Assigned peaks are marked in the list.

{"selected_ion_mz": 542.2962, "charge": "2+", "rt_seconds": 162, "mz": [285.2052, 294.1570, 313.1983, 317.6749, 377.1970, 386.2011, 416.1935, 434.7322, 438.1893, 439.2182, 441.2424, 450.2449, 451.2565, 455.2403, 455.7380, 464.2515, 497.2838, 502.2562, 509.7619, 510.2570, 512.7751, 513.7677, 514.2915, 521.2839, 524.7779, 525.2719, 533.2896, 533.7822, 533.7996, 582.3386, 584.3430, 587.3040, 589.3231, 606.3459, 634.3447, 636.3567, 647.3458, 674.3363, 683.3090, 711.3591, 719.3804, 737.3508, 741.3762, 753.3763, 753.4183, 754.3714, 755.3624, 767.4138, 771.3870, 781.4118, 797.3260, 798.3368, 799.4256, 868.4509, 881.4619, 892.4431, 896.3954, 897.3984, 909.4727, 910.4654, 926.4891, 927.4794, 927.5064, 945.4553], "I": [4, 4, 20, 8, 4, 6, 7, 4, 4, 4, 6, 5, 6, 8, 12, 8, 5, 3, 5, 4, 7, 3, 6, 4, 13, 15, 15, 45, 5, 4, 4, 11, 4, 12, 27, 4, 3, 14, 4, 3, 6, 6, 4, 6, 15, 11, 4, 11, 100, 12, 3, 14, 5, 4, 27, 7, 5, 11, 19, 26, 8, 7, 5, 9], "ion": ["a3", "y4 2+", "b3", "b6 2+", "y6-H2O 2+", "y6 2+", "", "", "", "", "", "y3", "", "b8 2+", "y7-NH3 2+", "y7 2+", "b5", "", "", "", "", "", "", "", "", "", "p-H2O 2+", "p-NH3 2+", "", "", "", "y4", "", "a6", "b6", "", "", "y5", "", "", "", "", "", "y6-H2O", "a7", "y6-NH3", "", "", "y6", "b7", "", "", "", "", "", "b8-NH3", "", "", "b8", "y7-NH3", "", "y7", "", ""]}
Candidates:
1. GVRPSHFQR [99%]
Calculated mass: 1082.5734 Da
Share of listed intensity explained: 63%
Bonds covered: 7 of 8
Residues whose order the peaks leave open: G1-V2

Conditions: Sample from Adineta vaga. The sample: material: whole animal soluble protein extract. The digestion used trypsin. Instrument used: timsTOF Pro.